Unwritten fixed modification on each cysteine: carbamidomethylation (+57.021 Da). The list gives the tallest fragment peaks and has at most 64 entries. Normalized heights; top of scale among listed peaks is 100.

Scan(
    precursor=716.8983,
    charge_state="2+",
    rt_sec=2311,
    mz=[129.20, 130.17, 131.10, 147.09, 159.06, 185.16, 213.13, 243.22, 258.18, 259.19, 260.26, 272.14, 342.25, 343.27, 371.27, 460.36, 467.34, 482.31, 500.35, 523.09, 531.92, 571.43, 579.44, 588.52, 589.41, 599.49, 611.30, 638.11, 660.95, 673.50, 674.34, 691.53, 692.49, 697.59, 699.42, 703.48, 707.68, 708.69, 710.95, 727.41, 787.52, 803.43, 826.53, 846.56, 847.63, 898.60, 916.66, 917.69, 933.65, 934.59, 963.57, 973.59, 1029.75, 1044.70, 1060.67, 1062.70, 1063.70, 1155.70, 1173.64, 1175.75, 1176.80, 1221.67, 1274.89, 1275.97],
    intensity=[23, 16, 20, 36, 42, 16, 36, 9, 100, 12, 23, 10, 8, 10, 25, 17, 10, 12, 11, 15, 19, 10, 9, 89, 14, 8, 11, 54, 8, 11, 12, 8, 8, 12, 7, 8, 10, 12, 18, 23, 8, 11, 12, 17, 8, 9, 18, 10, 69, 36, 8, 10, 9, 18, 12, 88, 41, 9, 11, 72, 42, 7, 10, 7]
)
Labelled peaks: {"b3+": 258.18, "y10++": 588.52, "y9+": 1062.70, "y10+": 1175.75, "y8+": 933.65, "y11++": 638.11, "y10+ isotope": 1176.80, "b2+": 159.06, "y9+ isotope": 1063.70, "y1+": 147.09, "y8+ isotope": 934.59, "b4+": 371.27, "y2+": 260.26, "y1-H2O+": 129.20, "a2+": 131.10, "y9++": 531.92, "y7+": 846.56, "y4+": 460.36, "y5+": 589.41, "b8-H2O+": 826.53, "b10+": 1060.67, "b5-H2O+": 482.31, "b5+": 500.35, "b11+": 1173.64, "y12++": 673.50, "y5-H2O+": 571.43, "a4+": 343.27, "y11+": 1274.89, "y8++": 467.34, "b9+": 973.59, "b11-H2O+": 1155.70, "y2-NH3+": 243.22, "y7+ isotope": 847.63, "y11+ isotope": 1275.97}
First choice: SAVLESEKESLLK - 99%
PTMs: none
Chemical formula: C62H109N15O23
Calculated mass: 1431.7821 Da
Matched intensity: 73%
Bonds covered: 11 of 12
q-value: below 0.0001
From protein: Uncharacterized protein (TGME49_244470, S8GFE9)
Protein positions: 1836-1848
Organism: Toxoplasma gondii
Order taken from the database: E7-K8

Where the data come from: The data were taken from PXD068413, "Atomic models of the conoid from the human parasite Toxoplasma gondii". The analysed material came from Toxoplasma gondii. Enzyme: trypsin. Spectrometer: Orbitrap Eclipse. Fragment tolerance: 0.5 m/z.